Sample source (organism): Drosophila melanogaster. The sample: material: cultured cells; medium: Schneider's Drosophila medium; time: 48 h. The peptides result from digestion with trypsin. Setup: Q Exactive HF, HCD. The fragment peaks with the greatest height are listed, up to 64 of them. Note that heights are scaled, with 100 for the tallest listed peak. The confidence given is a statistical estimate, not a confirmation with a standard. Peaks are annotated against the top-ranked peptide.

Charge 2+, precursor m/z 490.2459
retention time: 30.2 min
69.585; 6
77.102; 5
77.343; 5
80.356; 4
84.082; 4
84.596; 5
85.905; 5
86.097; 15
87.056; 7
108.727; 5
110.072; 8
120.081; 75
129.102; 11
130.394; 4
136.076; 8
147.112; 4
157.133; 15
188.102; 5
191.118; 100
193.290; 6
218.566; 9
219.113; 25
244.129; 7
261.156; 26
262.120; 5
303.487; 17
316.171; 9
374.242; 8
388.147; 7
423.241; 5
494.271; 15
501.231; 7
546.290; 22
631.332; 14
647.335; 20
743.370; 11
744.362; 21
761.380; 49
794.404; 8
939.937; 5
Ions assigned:
147.11 → y_1
261.16 → y_2
374.24 → y_3
546.29 → y_5
647.34 → y_6
761.38 → y_7
219.11 → b_2
129.10 → y_1-18
244.13 → y_2-17
743.37 → y_7-18
191.12 → a_2
262.12 → FN internal
388.15 → NTGD internal
84.08 → imm. K-17
86.10 → imm. L/I
87.06 → imm. N
120.08 → imm. F
Assignment: AFNTGDINK
Certainty: 99%
Formula: C42H66N12O15
Theoretical neutral mass: 978.4771 Da
Error: +0.2 ppm
Matched intensity: 67%
Source protein: 26S proteasome non-ATPase regulatory subunit 13 (Rpn9, Q7KMP8)
Observed mass: 978.477 Da
Residues the ladder does not order: A1-F2, G5-D6